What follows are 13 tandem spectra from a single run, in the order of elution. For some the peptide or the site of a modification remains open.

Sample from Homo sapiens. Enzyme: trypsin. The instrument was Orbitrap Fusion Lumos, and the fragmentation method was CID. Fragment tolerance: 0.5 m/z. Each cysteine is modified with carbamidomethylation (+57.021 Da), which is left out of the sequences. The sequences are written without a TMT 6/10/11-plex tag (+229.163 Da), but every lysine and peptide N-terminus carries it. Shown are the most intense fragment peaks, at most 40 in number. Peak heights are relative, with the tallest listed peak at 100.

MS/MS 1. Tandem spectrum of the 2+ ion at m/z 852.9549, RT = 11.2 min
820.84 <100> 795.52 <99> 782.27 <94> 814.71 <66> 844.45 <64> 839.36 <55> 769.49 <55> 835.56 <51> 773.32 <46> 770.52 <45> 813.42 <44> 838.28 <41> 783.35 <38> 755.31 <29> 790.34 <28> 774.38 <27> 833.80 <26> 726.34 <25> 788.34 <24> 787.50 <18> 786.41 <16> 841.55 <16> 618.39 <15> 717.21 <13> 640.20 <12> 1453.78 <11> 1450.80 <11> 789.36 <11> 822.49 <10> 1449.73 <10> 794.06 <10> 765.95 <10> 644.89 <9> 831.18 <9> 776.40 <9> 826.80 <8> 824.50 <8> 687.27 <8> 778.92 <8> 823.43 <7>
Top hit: VKTPT(+79.97)SQSYR (0.40); alternatively VKT(+79.97)PTSQSYR (0.20); alternatively VKTPTSQS(+79.97)YR (0.05); alternatively VKTPTS(+79.97)QSYR (0.05)
The peaks do not settle the modification site.
Assignments (first sequence): {"y5": 640.20, "b9^2+": 765.95, "b3-H2O": 769.49, "b3": 787.50}

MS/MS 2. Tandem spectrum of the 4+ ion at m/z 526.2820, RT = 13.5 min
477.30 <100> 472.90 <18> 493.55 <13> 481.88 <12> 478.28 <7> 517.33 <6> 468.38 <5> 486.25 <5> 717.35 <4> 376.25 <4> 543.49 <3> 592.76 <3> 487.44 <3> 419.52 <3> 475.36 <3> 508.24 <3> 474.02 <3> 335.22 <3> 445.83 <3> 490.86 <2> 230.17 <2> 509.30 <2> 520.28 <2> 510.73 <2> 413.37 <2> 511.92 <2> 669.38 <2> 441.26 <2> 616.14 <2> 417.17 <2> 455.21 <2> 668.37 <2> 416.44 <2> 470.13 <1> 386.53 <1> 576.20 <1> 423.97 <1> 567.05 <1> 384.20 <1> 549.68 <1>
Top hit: none found

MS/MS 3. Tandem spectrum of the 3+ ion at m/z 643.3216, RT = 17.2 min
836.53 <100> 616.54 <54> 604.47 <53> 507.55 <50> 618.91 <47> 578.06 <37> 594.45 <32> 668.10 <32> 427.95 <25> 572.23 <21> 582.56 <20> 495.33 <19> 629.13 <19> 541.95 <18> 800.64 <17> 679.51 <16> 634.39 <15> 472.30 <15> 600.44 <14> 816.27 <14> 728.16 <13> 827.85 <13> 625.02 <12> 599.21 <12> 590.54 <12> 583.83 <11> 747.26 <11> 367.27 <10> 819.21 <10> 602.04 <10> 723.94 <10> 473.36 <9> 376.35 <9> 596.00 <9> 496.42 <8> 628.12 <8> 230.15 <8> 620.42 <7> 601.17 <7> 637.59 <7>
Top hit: unassigned

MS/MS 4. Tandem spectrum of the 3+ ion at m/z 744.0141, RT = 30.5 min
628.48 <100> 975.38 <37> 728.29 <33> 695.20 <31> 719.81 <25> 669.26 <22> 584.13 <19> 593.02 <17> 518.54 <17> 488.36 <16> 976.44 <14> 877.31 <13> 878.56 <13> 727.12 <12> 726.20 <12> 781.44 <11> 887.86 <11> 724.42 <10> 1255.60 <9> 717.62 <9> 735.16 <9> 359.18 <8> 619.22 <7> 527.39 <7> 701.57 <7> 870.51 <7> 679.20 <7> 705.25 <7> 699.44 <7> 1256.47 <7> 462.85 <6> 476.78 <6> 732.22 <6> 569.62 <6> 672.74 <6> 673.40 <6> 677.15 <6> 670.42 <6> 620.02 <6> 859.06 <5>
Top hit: GTGSHPWTMAPPPGST(+79.97)PSR (0.65); alternatively GTGSHPWTMAPPPGS(+79.97)TPSR (0.20)
The peaks do not settle the modification site.
Assignments (first sequence): {"y3": 359.18, "b7^2+": 476.78, "y9^2+": 488.36, "b8^2+": 527.39, "b9^2+": 593.02, "b10-H2O^2+": 619.22, "b10^2+": 628.48, "b5": 669.26, "b5 isotope": 670.42, "b11^2+": 677.15, "y14-H3PO4^2+": 732.22, "y7 or y14^2+": 781.44, "y9-H3PO4": 877.31, "y8": 878.56, "b16-H3PO4^2+": 887.86, "y9": 975.38, "y9 isotope": 976.44, "b10": 1255.60, "b10 isotope": 1256.47}

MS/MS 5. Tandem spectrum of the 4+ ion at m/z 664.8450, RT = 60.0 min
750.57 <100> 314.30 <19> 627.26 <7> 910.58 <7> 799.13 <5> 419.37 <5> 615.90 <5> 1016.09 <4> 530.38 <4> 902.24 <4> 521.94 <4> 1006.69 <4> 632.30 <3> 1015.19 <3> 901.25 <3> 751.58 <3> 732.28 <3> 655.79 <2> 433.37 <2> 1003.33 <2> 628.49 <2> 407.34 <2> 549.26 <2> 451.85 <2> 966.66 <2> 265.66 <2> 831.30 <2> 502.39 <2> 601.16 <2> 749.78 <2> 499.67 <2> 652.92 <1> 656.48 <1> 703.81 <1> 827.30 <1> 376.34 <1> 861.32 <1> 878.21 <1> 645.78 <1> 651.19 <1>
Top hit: no reliable match

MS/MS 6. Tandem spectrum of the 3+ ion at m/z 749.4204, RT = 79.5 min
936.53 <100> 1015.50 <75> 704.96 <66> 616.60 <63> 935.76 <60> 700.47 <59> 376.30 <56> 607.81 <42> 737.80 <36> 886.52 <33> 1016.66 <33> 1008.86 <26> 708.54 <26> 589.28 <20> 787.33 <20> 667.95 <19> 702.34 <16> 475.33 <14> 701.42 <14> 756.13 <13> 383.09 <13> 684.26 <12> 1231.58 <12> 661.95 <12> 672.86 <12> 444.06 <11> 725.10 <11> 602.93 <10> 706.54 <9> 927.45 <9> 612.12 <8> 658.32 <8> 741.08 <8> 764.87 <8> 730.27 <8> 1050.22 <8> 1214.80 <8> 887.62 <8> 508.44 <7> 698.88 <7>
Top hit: TITLEVEPSDTIENVK (0.99)
Elemental formula: C93[13C]8H170N20[15N]2O34
Cleavages seen: 8 of 15
Order taken from the database: T1-L4, V6-E7, P8-T11
Assignments: {"y1": 376.30, "y2": 475.33, "b7^2+": 508.44, "y3": 589.28, "y9^2+": 616.60, "b4": 658.32, "b11^2+": 708.54, "y11^2+": 730.27, "b12-H2O^2+": 756.13, "b12^2+": 764.87, "b5": 787.33, "b6 or b14^2+": 886.52, "b15-H2O^2+ or b15-NH3^2+": 927.45, "b15^2+": 935.76, "b7": 1015.50, "b7 isotope": 1016.66, "y9": 1231.58}

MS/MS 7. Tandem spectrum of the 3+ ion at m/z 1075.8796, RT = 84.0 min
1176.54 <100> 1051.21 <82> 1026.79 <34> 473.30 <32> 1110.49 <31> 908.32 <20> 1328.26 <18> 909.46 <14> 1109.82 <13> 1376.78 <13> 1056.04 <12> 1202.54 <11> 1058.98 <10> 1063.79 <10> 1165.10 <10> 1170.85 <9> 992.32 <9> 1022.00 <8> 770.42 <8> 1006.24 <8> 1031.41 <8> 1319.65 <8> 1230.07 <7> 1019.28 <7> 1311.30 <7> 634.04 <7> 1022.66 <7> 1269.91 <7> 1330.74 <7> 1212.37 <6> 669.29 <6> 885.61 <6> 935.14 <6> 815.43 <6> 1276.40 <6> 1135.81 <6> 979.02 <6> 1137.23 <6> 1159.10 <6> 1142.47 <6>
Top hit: unassigned

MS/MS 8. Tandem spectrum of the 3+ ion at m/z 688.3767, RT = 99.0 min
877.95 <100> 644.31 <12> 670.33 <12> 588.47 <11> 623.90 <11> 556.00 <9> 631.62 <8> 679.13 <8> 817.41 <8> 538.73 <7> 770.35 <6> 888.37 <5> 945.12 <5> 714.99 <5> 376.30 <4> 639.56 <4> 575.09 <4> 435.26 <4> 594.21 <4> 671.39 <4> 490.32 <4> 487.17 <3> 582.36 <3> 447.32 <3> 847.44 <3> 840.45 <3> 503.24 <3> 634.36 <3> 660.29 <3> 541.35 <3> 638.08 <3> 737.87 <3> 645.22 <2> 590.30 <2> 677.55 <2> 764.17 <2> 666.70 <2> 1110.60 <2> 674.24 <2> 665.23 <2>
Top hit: FLSESVLAVAGDEEVIR (0.90)
Elemental formula: C89[13C]4H152N21[15N]O30
Cleavages seen: 4 of 16
Order taken from the database: F1-L2, S3-V9, G11-I16
Assignments: {"b2": 490.32, "b9^2+": 588.47, "b10^2+": 623.90, "y13-H2O^2+": 670.33, "y7": 817.41, "b16^2+": 945.12}

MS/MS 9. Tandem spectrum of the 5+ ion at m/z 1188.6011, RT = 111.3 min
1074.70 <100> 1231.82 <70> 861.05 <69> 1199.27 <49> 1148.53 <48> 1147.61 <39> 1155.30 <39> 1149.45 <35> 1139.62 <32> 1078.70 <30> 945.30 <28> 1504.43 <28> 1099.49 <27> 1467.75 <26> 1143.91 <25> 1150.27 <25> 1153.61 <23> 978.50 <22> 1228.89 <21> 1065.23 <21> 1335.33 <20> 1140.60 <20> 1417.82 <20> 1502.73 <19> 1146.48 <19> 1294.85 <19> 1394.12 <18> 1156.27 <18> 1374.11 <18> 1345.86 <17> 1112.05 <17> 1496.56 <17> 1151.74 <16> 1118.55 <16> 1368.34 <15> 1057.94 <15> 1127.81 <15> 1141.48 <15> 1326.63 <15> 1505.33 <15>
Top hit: not identified

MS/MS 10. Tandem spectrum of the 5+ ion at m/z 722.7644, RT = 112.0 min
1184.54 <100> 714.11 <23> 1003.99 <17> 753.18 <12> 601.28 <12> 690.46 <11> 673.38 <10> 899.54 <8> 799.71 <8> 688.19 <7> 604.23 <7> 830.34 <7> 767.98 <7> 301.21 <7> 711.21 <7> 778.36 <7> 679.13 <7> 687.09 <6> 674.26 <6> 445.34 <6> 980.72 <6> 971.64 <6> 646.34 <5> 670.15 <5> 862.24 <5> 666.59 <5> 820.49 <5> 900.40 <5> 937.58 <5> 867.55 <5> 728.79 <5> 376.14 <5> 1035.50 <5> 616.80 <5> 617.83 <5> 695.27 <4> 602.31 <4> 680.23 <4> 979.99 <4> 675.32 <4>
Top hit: unidentified

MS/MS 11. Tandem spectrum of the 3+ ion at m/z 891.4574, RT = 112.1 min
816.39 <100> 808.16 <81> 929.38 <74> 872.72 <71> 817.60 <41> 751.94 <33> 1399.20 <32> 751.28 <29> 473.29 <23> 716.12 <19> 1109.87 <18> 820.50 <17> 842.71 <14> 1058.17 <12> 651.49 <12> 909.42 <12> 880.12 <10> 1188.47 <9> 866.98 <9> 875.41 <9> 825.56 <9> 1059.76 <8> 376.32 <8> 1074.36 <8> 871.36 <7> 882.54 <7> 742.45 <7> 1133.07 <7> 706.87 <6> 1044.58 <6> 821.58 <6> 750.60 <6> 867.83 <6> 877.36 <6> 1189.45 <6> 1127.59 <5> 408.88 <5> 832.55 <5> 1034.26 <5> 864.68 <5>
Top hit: EYFGEFGEIEAIELPMDPK (0.90)
Elemental formula: C118[13C]8H188N22[15N]2O37S
Cleavages seen: 10 of 18
Order taken from the database: E1-E5, F6-E8, P15-D17
Assignments: {"y1": 376.32, "y5^2+": 408.88, "y2": 473.29, "b9^2+": 651.49, "b10-H2O^2+": 706.87, "b10^2+": 716.12, "b11-H2O^2+": 742.45, "b11^2+": 751.28, "b12^2+": 808.16, "y5": 816.39, "b13^2+": 872.72, "y14^2+": 909.42, "y6": 929.38, "b8": 1188.47, "b8 isotope": 1189.45}

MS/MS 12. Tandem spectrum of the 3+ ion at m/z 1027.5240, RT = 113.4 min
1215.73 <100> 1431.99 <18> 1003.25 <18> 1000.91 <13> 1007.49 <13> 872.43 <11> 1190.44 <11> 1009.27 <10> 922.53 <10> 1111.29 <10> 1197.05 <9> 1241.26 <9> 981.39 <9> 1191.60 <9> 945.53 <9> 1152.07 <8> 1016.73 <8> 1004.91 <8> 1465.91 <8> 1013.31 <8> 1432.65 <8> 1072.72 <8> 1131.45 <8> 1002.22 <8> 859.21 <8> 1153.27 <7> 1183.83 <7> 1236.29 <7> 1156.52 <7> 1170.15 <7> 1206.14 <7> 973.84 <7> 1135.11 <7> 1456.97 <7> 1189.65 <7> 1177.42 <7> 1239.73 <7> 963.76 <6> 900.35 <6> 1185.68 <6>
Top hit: no peptide assigned

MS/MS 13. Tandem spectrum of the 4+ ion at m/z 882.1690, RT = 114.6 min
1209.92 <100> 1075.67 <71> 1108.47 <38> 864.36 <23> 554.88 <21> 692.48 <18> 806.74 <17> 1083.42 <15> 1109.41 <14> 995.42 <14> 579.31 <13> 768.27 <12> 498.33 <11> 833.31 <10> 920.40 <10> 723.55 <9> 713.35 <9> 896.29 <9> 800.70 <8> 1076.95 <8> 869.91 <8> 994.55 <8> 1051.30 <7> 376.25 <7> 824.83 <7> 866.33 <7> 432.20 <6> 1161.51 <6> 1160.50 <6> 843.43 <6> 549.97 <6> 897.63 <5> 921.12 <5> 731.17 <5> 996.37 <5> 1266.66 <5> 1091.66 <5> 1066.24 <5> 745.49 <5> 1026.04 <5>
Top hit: FEFQDVIPPDDFLTSDEEVDS(+79.97)VLFGSLR (0.55); alternatively FEFQDVIPPDDFLTS(+79.97)DEEVDSVLFGSLR (0.20); alternatively FEFQDVIPPDDFLT(+79.97)SDEEVDSVLFGSLR (0.10)
The peaks do not settle the modification site.
Assignments (first sequence): {"y4": 432.20, "b6^2+": 498.33, "b7^2+": 554.88, "y5": 579.31, "y6": 692.48, "y14-H3PO4^2+": 768.27, "b5": 896.29, "b6": 995.42, "b6 isotope": 996.37, "b7": 1108.47, "b7 isotope": 1109.41, "y21-H3PO4^2+": 1160.50, "y21^2+": 1209.92}